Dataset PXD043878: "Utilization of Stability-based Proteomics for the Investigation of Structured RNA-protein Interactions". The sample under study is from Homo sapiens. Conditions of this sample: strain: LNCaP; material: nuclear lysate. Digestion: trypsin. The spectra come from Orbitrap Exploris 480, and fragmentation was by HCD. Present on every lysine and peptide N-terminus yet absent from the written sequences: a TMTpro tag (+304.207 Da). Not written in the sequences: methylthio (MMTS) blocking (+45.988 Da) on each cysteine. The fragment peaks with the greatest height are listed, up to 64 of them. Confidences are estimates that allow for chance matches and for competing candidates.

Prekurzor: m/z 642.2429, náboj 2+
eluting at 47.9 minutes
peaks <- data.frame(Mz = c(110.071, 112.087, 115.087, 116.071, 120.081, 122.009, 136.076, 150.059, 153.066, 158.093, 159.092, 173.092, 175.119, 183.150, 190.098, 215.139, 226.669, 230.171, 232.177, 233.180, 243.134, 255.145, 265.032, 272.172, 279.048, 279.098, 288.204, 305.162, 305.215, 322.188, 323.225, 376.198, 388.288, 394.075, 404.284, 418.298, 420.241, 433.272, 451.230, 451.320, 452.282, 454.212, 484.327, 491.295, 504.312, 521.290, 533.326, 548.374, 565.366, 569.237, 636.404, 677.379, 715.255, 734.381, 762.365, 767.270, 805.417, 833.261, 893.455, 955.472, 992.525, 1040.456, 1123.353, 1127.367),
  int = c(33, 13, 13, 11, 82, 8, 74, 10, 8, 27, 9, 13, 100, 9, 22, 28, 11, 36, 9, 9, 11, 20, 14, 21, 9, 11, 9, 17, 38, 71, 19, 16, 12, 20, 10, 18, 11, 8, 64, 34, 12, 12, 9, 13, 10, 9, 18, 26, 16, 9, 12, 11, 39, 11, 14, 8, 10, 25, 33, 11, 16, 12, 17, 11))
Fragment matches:
ion	m/z
y_1	175.119
y_2	322.188
y_3	451.230
y_5	715.255
b_1	454.212
b_2	569.237
b_4	833.261
y_1-NH3	158.093
y_2-NH3	305.162
internal-CDE	394.075
imm. R-NH3	112.087
imm. F	120.081
tag ion	305.215
Putative peptide: CDCDEFR, 0.95
Modifications: only the fixed ones
Formula: C44[13C]7H79N11[15N]2O17S4
Calculated mass: 1282.4775 Da
Error: -4.9 ppm
Share of listed intensity explained: 39%
Observed mass: 1282.471 Da
Termini: one end was not made by the enzyme
Residues whose order the peaks leave open: C3-D4